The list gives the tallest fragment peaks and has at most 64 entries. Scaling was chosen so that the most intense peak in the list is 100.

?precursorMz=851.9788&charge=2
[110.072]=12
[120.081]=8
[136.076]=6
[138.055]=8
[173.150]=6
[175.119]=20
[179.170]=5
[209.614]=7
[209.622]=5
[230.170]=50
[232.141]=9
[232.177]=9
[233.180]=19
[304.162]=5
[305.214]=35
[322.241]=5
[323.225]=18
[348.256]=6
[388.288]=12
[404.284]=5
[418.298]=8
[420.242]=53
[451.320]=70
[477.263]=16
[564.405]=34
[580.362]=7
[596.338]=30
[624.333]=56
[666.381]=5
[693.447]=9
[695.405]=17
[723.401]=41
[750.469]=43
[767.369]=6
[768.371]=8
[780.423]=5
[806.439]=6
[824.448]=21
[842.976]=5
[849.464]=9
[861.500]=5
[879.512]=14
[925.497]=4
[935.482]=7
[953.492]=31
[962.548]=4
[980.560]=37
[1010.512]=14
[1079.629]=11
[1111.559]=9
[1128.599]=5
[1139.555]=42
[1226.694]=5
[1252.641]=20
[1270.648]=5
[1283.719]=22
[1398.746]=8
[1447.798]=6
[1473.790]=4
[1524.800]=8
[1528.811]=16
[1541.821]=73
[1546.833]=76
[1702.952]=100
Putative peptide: (tmtpro)-DGFVTEGELK(tmtpro) - almost certain, 99%
PTMs: a TMTpro tag on the N-terminus and a TMTpro tag on K10 | Calculated monoisotopic mass: 1701.9434 Da | Bonds covered: 9 of 9 | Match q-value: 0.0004 | Observed mass: 1701.943 Da | Order not fixed by the main ion series: none
Fragment matches: immonium F (120.081); whole tag (305.214); b1 (420.242); y1 (451.320); b2 (477.263); y2 (564.405); a3 (596.338); b3 (624.333); y3 (693.447); a4 (695.405); b4 (723.401); y4 (750.469); b5-H2O (806.439); b5 (824.448); prec-H2O 2+ (842.976); y5-H2O (861.500); y5 (879.512); a6 (925.497); b6-H2O (935.482); b6 (953.492); y6-H2O (962.548); y6 (980.560); b7 (1010.512); y7 (1079.629); a8 (1111.559); b8 (1139.555); y8 (1226.694); b9 (1252.641); y9 (1283.719); prec (1702.952)

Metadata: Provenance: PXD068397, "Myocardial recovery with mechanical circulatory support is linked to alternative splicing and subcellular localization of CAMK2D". The sample analysed here came from Homo sapiens. The enzyme used for digestion was trypsin. Measurements were performed with Q Exactive HF-X as the instrument. Note that fragments of known charge are reported as if singly charged.